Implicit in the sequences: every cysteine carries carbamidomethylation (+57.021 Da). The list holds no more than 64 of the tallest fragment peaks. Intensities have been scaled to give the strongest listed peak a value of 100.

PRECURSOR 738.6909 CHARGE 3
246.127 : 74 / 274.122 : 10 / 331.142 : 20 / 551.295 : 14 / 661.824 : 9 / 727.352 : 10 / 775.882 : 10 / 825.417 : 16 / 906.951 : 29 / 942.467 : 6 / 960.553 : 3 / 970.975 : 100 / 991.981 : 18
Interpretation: CLGAYVLDRNTGEVDTFGAR [strong, 90%]
Molecular formula: C94H148N28O32S
Explained intensity: 90%
Species: Pseudomonas putida
Measured neutral mass: 2213.051 Da
Order taken from the database: C1-L2, L7-D8, R9-D15, T16-R20
Ions assigned: 970.975 is y18(2+) | 246.127 is a2 | 906.951 is y16(2+) | 331.142 is b3 | 825.417 is y15(2+) | 551.295 is y5 | 775.882 is y14(2+) | 274.122 is b2 | 661.824 is y12(2+) | 942.467 is y17(2+)

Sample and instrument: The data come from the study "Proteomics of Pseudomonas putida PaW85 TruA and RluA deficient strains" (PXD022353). Sample source (organism): Pseudomonas putida KT2440. Recorded for this sample: strain: PaW85 (KT2440 isogenic); material: whole cells; genotype: rluA deletion; medium: M9 glucose + casamino acids; time: mid-log phase. The enzyme used for digestion was trypsin. The instrument was LTQ Orbitrap XL.